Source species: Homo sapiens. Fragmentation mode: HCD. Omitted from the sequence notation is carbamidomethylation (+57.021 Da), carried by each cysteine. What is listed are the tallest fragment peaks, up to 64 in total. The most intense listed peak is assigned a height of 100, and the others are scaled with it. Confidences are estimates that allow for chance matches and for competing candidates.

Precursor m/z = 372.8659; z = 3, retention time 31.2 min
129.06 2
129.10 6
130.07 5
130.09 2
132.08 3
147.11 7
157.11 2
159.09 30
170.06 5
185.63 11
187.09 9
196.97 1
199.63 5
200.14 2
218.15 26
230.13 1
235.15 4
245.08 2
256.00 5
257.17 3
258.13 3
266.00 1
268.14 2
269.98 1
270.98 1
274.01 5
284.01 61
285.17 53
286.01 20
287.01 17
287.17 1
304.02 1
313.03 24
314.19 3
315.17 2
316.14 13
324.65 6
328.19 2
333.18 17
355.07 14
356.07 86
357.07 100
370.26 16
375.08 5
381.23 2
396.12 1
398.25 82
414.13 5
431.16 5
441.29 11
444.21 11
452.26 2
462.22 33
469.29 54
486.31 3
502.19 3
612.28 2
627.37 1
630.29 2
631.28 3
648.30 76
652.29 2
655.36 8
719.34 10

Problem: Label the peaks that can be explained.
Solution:
y1-H2O: 129.10
y1-NH3: 130.09
y1: 147.11
immonium W: 159.09
b3(2+): 199.63
y2-H2O: 200.14
y2: 218.15
int(AW-CO): 230.13
b4(2+): 235.15
int(ED): 245.08
a2: 257.17
int(AW): 258.13
b2-NH3: 268.14
b2: 285.17
y3-H2O: 315.17
y5-NH3(2+): 316.14
y5(2+): 324.65
b5(2+): 328.19
y3: 333.18
a3: 370.26
b3-NH3: 381.23
b3: 398.25
int(WED): 431.16
a4: 441.29
y4-H2O: 444.21
b4-NH3: 452.26
y4: 462.22
b4: 469.29
int(AWED): 502.19
a5: 627.37
y5-H2O: 630.29
y5-NH3: 631.28
y5: 648.30
b5: 655.36
y6: 719.34

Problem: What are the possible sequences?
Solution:
1. RQLAWEDAK	firm, 99%

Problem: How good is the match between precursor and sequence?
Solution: Error in ppm: +3.1 (calculated m/z 372.8647).

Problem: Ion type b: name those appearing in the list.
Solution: b2, b3, b4 and b5.

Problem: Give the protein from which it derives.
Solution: La-related protein 1B (LARP1B, Q659C4), residues 758 to 766.

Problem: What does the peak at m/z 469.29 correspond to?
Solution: m/z 469.29 corresponds to b4, i.e. the first 4 residues (RQLA), charge 1+.